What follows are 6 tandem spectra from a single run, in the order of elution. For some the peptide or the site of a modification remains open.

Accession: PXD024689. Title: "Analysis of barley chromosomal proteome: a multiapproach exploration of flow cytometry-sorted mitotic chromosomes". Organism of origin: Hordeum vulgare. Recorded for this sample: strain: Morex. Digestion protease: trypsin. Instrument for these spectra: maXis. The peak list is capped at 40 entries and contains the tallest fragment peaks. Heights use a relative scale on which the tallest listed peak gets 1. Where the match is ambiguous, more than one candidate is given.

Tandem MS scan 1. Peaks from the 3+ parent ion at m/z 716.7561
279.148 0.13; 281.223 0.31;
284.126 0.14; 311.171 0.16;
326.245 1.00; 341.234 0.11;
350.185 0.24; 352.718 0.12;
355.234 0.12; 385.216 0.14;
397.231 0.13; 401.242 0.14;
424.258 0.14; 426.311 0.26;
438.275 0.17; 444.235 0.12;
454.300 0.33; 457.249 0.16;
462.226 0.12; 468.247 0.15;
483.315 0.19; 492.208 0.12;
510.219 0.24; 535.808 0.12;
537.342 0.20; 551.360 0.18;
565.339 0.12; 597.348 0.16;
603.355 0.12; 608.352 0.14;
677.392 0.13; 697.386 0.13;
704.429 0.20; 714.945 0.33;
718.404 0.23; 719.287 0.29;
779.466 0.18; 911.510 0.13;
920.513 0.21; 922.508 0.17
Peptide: LVLPGELAKHAVSEGTKAVTK
Est. probability: 0.60
Neutral mass: 2147.246 Da
Annotated peaks: {"704.429": "y7", "352.718": "y7++", "326.245": "b3 +LVL", "565.339": "b11++", "401.242": "y4-NH3", "468.247": "PGELA internal"}

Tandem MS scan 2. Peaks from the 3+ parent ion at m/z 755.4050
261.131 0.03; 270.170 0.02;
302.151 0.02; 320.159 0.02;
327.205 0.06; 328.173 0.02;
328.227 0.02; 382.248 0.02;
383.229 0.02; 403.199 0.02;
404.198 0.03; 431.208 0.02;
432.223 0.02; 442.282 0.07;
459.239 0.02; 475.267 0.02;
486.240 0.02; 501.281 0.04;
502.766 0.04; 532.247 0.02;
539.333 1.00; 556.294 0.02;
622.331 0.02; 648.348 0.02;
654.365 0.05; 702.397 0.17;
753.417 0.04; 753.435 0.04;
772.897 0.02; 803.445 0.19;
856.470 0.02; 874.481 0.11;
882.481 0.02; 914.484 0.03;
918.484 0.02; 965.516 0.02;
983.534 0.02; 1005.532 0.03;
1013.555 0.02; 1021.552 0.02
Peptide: M(+15.99)IPTKPMVVETFATYPPLGR
Est. probability: 0.75
Alternatives: MIPTKPM(+15.99)VVETFATYPPLGR [0.10]
The peaks do not settle the modification site.
Neutral mass: 2263.193 Da
Annotated peaks for the leading candidate: {"442.282": "y4", "539.333": "y5 +P", "270.170": "y5++", "702.397": "y6 +Y", "803.445": "y7 +T", "874.481": "y8 +A", "1021.552": "y9 +F", "261.131": "b2 +M(+15.99)I", "914.484": "b8", "1013.555": "b9 +V", "622.331": "b11++ +ET", "856.470": "y8-H2O", "502.766": "y9-NH3++", "772.897": "b14-H2O++", "327.205": "PTK internal", "328.173": "PMV internal", "654.365": "PTKPMV internal"}

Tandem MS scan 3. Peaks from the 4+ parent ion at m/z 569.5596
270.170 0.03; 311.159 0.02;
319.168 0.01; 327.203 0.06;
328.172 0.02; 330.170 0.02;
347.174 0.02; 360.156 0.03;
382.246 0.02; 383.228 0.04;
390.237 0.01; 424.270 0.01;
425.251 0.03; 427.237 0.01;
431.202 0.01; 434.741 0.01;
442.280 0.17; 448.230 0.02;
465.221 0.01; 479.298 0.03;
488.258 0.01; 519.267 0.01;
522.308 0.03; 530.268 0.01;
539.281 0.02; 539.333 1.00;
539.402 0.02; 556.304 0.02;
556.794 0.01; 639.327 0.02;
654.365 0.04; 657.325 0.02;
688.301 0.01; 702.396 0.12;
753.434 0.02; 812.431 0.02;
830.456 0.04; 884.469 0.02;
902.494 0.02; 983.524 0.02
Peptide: MIPTKPMVVETFAQYPPLGR
Est. probability: 0.60
Neutral mass: 2274.209 Da
Annotated peaks: {"442.280": "y4", "539.333": "y5 +P", "270.170": "y5++", "702.396": "y6 +Y", "830.456": "y7 +Q", "424.270": "y4-H2O", "425.251": "y4-NH3", "522.308": "y5-NH3", "884.469": "y8-NH3", "327.203": "PTK internal", "328.172": "PMV internal", "330.170": "VET internal", "347.174": "FAQ internal", "427.237": "PMVV internal", "654.365": "PTKPMV internal"}

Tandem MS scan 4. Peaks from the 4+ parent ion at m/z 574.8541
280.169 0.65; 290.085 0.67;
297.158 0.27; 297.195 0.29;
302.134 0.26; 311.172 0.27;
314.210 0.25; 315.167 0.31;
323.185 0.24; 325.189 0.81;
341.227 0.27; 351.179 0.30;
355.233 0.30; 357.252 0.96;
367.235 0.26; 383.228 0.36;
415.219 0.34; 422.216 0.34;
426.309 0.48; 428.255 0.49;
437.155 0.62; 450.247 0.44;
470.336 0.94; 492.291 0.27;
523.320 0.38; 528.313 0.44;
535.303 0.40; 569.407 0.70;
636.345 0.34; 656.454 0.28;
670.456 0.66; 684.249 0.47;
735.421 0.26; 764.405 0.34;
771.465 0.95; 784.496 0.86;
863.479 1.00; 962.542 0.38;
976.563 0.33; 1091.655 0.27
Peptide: LLAGVTIAHGGVVPNINTVLLPK
Est. probability: 0.90
Intensity explained: 40% | Cleavages seen: 6 of 22 | Neutral mass: 2295.387 Da
Annotated peaks: {"357.252": "y3 +LPK", "470.336": "y4 +L", "569.407": "y5 +V", "670.456": "y6 +T", "784.496": "y7 +N", "355.233": "b4", "1091.655": "y10-NH3", "297.158": "NTV-H2O internal", "311.172": "VPN internal", "314.210": "VTI internal", "315.167": "NTV internal", "325.189": "PNI internal", "351.179": "HGGV internal", "428.255": "INTV internal"}

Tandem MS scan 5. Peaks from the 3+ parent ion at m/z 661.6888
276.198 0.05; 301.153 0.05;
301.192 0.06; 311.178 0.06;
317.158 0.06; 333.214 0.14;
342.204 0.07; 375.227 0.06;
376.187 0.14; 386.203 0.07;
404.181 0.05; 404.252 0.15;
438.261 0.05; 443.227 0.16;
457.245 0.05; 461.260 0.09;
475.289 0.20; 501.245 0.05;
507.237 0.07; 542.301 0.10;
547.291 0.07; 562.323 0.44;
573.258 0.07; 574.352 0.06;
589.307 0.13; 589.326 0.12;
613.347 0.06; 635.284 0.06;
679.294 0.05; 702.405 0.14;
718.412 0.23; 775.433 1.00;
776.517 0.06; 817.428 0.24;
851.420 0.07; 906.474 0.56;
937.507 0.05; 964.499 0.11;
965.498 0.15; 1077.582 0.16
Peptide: GAKNFAIDFLMGGVSAAVSK
Est. probability: 0.99
Intensity explained: 67% | Cleavages seen: 11 of 19 | Neutral mass: 1982.045 Da
Annotated peaks: {"333.214": "y3 +VSK", "404.252": "y4 +A", "475.289": "y5 +A", "562.323": "y6 +S", "718.412": "y8 +GV", "775.433": "y9 +G", "906.474": "y10 +M", "589.307": "b6", "702.405": "b7 +I", "817.428": "b8 +D", "964.499": "b9 +F", "1077.582": "b10 +L", "501.245": "b5-NH3", "301.153": "GGVS internal", "376.187": "IDF internal"}

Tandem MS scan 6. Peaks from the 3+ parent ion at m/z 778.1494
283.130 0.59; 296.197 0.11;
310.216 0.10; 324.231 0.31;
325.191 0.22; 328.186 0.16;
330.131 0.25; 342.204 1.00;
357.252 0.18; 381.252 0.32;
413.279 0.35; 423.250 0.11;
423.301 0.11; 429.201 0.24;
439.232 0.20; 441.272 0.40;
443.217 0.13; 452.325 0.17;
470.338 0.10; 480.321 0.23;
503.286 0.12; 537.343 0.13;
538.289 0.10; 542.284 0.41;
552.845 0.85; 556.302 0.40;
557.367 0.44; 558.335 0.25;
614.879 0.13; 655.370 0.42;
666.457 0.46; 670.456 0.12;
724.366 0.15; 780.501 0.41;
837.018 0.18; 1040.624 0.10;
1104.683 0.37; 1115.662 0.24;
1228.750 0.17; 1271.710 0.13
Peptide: LLAGVTIAYGGVLPNINPVLLPK
Est. probability: 0.90
Intensity explained: 37% | Cleavages seen: 6 of 22 | Neutral mass: 2331.426 Da
Annotated peaks: {"357.252": "y3 +LPK", "470.338": "y4 +L", "666.457": "y6 +PV", "780.501": "y7 +N", "1104.683": "y10 +PNI", "552.845": "y10++", "1115.662": "b12", "1228.750": "b13 +L", "452.325": "y4-H2O", "537.343": "b6-H2O", "310.216": "VLP internal", "324.231": "LLP internal", "325.191": "LPN internal", "423.301": "PVLL internal", "439.232": "PNIN internal"}